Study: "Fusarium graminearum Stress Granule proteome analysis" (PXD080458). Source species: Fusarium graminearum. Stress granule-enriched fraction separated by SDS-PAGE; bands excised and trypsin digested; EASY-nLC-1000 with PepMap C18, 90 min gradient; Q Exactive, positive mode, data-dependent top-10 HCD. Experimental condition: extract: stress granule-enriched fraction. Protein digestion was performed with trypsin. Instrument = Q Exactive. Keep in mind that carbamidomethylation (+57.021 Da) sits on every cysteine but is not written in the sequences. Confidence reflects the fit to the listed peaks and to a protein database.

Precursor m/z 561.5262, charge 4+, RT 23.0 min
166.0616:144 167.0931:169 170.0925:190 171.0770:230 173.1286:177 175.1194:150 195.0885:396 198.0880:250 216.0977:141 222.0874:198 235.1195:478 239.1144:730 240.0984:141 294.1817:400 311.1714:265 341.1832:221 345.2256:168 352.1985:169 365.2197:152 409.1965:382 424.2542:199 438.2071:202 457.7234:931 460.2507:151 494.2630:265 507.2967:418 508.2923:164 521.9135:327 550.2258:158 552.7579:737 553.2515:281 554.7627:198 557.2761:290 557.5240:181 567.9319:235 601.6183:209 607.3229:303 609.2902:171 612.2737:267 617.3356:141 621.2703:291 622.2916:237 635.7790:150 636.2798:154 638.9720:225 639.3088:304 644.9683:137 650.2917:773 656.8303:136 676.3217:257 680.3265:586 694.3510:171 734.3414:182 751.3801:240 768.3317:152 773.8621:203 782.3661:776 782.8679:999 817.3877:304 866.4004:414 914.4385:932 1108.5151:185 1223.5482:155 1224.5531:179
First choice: QSLLTHPDKN[Deamidated]GHPHADEAFK
Conf.: 99%
Close rivals: n/a
Formula: C98H147N29O32; Calculated monoisotopic mass: 2242.0767 Da; Error: -0.4 ppm; Bonds covered: 13 of 19; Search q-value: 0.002; Organism: Gibberella zeae; Neutral mass: 2242.076 Da; Order not fixed by the main ion series: Q1-S2, L4-H6, P7-D8, G11-H12, F19-K20
Peak identities: y2 +FK = 294.1817 | y3 +A = 365.2197 | y4 +E = 494.2630 | y5 +D = 609.2902 | y6 +A = 680.3265 | y7 +H = 817.3877 | y7++ = 409.1965 | y8 +P = 914.4385 | y8++ = 457.7234 | y10 +GH = 1108.5151 | y10++ = 554.7627 | y11 +N[Deamidated] = 1223.5482 | y11++ = 612.2737 | y12++ +K = 676.3217 | y14++ +PD = 782.3661 | y14+++ = 521.9135 | y17+++ +LTH = 638.9720 | b2 +QS = 216.0977 | b2-H2O = 198.0880 | b3-H2O = 311.1714 | b4-H2O = 424.2542 | parent-NH3++++ = 557.2761 | GH-CO internal = 167.0931 | GH internal = 195.0885 | HP internal = 235.1195 | TH internal = 239.1144 | PDK internal = 341.1832 | LTH internal = 352.1985 | KN[Deamidated]GH internal = 438.2071 | PHADE internal = 550.2258 | PDKN[Deamidated]GH internal = 650.2917 | parent-NH3++++ M+1 = 557.5240 | y17+++ M+1 = 639.3088 | y14++ M+1 = 782.8679 | y11 M+1 = 1224.5531